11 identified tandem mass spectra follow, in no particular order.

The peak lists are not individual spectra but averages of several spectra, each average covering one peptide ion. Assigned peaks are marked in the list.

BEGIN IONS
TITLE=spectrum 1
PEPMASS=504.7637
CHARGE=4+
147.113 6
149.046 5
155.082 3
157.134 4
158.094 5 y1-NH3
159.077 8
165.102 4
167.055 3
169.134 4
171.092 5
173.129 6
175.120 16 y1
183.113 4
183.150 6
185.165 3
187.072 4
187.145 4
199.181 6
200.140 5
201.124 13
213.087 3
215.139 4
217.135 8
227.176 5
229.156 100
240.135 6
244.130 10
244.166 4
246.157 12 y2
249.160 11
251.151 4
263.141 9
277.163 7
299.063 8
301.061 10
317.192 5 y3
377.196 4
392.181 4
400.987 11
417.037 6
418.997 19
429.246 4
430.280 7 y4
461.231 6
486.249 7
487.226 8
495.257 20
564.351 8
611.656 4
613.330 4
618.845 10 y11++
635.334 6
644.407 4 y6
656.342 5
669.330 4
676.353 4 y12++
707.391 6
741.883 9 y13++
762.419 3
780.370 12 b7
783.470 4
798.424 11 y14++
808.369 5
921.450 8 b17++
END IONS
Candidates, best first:
* YGTVIMDSRHPDTLLAAR | 99%
Residues the ladder does not order: Y1-V4, S8-D12, T13-L14

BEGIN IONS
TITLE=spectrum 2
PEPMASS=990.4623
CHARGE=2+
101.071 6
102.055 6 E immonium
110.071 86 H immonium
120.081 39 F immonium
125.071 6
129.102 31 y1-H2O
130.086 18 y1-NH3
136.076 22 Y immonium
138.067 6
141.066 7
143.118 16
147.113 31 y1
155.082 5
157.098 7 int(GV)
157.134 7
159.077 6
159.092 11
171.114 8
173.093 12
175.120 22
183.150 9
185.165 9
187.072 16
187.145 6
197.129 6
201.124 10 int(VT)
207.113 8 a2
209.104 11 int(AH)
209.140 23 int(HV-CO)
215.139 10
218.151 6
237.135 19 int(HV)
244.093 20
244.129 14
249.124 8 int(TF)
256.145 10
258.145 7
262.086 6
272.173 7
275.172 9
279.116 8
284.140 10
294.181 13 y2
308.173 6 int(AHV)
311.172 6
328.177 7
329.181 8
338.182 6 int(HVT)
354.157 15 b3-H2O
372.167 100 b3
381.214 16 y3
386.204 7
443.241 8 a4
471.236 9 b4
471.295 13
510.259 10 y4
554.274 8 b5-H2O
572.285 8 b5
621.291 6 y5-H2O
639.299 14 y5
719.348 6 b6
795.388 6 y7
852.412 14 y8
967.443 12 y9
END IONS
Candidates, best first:
* YAHVTFFFN(deam)GGVEESFK | 99%
Residues the ladder does not order: Y1-H3, G11-V12

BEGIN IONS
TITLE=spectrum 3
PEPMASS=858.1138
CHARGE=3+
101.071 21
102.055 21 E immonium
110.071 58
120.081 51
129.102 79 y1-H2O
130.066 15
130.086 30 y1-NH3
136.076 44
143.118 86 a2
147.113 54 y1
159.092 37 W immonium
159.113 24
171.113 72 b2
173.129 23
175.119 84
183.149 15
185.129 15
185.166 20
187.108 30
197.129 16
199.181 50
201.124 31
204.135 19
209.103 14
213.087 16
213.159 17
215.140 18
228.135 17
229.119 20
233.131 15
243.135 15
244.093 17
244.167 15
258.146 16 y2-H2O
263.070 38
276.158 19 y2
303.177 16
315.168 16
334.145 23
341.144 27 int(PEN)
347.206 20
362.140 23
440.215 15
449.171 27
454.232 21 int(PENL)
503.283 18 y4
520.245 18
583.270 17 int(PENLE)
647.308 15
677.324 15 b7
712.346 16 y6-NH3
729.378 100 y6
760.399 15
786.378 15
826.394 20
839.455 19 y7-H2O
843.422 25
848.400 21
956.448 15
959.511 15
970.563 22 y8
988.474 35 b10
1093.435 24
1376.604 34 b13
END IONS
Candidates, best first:
* AVLGENAPVDSWDLILKPENLEK + a sodium ion in place of a proton (+21.982 Da) (site open) | 90%

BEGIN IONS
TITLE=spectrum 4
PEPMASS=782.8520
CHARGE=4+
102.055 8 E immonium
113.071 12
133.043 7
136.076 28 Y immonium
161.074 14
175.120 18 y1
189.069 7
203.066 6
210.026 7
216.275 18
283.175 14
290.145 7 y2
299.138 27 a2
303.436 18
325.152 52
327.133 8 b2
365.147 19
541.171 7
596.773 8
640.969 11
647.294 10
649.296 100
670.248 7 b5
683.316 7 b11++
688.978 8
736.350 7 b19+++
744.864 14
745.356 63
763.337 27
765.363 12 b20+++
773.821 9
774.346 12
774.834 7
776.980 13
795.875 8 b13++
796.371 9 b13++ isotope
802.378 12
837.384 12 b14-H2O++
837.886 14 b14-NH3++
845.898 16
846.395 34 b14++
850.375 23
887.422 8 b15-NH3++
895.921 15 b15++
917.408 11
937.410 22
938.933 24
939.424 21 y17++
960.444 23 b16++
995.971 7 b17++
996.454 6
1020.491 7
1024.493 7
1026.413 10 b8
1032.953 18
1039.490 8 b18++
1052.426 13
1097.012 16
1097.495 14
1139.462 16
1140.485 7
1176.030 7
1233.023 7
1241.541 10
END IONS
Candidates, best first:
* YYNNDAREPKNPQTVEASESSN(deam)PM(ox)VDR | 99%
Residues the ladder does not order: N3-D5, A6-E8, P9-K10, P12-Q13, S21-V25

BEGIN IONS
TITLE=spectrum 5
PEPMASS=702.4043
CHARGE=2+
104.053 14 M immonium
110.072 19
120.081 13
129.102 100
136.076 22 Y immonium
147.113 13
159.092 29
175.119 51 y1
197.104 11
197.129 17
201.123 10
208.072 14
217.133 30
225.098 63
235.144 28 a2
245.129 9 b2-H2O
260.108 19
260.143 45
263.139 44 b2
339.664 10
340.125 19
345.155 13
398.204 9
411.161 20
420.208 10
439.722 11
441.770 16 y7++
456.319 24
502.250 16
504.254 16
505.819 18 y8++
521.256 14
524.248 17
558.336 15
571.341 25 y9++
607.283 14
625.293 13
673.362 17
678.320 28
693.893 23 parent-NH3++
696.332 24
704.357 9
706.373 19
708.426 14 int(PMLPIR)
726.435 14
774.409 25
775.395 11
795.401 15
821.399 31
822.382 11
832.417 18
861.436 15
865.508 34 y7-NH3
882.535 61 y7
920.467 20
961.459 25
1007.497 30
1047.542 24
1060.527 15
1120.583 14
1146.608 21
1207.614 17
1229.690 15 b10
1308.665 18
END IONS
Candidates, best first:
* YVMKPMLPIRR | 90%
Residues the ladder does not order: Y1-V2, P5-R10

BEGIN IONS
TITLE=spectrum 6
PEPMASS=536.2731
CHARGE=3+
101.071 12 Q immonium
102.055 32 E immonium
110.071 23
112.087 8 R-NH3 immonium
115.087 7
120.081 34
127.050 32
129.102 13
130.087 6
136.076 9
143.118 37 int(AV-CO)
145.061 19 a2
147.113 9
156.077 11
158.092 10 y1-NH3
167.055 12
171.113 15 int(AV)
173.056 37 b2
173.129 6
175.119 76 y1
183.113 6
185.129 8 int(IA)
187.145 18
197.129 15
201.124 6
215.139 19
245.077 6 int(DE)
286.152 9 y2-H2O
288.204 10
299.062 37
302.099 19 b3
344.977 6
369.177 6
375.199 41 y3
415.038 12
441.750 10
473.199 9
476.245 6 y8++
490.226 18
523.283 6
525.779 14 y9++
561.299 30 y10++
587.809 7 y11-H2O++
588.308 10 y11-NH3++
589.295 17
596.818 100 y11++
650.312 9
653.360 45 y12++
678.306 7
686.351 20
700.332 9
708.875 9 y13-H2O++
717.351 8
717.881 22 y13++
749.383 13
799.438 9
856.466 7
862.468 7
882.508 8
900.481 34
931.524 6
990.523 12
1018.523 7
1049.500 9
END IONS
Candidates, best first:
* GDEIAAVVLQVDAER, carrying a sodium ion in place of a proton (+21.982 Da) at an undetermined site | 99%

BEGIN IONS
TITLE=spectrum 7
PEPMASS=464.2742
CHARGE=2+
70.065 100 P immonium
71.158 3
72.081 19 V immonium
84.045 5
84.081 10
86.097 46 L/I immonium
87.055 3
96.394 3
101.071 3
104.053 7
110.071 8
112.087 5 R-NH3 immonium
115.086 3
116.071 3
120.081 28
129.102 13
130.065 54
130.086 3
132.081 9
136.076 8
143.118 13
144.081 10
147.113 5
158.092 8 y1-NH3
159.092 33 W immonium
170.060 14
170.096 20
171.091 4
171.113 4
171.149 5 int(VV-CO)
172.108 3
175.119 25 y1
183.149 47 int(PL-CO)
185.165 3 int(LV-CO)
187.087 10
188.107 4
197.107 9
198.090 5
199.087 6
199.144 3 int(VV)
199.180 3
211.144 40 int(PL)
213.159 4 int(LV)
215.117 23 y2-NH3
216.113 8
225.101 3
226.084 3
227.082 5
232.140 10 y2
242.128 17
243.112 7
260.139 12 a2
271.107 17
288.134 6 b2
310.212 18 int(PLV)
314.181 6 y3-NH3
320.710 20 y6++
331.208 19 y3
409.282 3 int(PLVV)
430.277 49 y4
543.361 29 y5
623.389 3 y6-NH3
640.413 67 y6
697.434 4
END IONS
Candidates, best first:
* WTPLVVGR | 99%
Residues the ladder does not order: W1-T2

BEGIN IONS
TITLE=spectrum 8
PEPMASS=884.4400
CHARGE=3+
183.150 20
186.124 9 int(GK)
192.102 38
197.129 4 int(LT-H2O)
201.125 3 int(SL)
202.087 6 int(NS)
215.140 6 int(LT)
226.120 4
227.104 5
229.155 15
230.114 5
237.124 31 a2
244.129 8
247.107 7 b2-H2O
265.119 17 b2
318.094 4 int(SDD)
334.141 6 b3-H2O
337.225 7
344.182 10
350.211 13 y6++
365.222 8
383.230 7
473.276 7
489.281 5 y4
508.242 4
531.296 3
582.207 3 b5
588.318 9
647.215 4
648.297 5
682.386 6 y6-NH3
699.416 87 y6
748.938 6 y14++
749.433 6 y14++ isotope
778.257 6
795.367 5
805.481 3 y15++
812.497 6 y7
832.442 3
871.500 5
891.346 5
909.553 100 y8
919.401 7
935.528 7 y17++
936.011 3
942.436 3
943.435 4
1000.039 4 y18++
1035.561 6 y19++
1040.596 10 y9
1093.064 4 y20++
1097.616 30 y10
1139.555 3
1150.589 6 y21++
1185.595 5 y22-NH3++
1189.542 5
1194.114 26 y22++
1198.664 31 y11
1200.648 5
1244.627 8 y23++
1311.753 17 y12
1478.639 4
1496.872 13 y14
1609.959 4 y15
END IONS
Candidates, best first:
* YTSDDAEEMIGKLTGMPIPLNSLR | 99%
Residues the ladder does not order: E8-M9, G11-K12, P19-L20, N21-R24

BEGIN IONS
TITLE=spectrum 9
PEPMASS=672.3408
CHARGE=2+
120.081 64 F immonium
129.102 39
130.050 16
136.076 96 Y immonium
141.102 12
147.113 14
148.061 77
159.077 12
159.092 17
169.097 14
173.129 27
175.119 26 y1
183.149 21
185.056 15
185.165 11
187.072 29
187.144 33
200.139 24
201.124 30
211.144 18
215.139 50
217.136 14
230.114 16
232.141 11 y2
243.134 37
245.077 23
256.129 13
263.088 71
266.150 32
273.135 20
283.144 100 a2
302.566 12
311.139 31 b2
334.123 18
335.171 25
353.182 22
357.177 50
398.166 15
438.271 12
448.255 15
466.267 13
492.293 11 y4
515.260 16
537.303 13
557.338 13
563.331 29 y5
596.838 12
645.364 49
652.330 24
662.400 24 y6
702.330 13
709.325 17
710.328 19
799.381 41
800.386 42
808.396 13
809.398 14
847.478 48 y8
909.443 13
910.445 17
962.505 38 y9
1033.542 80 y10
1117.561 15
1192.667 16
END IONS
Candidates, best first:
* YFADGQVAFLGR | 99%
Residues the ladder does not order: Y1-F2, G5-Q6, F9-L10

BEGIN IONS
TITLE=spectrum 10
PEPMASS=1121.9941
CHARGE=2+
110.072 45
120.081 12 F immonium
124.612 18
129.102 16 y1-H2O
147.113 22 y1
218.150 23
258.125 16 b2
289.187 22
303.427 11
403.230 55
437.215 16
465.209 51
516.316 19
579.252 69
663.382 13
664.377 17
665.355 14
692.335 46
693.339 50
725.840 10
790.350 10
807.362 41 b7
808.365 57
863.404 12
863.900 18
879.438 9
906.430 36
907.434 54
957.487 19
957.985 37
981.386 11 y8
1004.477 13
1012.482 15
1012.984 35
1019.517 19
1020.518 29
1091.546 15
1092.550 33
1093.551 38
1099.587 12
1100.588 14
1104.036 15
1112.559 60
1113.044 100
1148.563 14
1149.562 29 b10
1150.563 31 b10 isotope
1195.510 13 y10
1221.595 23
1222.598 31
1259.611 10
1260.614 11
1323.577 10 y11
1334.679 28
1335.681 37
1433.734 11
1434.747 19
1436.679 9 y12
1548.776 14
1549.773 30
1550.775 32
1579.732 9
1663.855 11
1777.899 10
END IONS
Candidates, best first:
* WAFN(deam)DATLQTIEEM(ox)EDGQK | 90%
Residues the ladder does not order: W1-A2, F3-T7, E12-Q18

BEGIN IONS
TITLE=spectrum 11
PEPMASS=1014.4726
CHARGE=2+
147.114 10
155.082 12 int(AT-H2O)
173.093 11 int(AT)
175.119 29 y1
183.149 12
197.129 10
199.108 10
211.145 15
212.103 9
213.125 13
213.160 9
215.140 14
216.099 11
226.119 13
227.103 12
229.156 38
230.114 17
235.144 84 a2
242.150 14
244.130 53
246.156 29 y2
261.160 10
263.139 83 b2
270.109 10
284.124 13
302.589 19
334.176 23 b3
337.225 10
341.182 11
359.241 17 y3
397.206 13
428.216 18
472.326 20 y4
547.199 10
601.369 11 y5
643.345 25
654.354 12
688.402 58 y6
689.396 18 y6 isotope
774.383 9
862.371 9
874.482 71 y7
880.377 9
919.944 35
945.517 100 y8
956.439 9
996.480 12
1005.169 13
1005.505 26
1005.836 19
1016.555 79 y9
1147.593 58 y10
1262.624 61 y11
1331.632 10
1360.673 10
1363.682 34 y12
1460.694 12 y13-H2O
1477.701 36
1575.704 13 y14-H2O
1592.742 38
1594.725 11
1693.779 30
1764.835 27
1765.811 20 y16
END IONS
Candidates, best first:
* VYATDN(deam)TDMAAWSELLAR | 99%
Residues the ladder does not order: V1-Y2, T4-N6

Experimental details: Biological source: Escherichia coli. The method of fragmentation was HCD.